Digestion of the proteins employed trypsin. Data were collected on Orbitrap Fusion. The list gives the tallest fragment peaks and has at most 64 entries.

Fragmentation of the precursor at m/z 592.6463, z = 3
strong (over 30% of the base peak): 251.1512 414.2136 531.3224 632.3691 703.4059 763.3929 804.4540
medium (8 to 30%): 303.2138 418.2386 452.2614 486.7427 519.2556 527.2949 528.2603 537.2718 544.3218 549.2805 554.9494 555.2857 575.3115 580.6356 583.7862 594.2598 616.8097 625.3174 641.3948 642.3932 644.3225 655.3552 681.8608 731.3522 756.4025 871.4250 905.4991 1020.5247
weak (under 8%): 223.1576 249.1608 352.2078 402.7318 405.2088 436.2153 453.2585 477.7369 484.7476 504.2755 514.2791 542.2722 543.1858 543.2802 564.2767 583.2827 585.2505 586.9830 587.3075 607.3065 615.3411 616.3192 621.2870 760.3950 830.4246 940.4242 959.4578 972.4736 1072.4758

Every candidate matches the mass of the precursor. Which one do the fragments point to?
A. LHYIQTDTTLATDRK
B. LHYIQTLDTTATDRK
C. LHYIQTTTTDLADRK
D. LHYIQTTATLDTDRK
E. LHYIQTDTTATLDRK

Candidate E.

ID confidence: 0.99
Peak identities: [(223.1576, "a2"), (251.1512, "b2"), (303.2138, "y2"), (352.2078, "y6^2+"), (402.7318, "y7^2+"), (405.2088, "YIQ internal"), (414.2136, "b3"), (418.2386, "y3"), (436.2153, "b7^2+"), (453.2585, "y8^2+"), (477.7369, "b8-H2O^2+"), (486.7427, "b8^2+"), (527.2949, "b4"), (528.2603, "b9-H2O^2+"), (531.3224, "y4"), (537.2718, "b9^2+"), (542.2722, "HYIQ internal"), (554.9494, "y14^3+"), (555.2857, "y14^3+ isotope"), (564.2767, "b10-NH3^2+"), (615.3411, "y5-NH3"), (616.3192, "y11-H2O^2+"), (616.8097, "y11-NH3^2+"), (625.3174, "y11^2+"), (632.3691, "y5"), (655.3552, "b5"), (681.8608, "y12^2+"), (703.4059, "y6"), (756.4025, "b6"), (763.3929, "y13^2+"), (804.4540, "y7"), (871.4250, "b7"), (905.4991, "y8"), (972.4736, "b8"), (1020.5247, "y9")]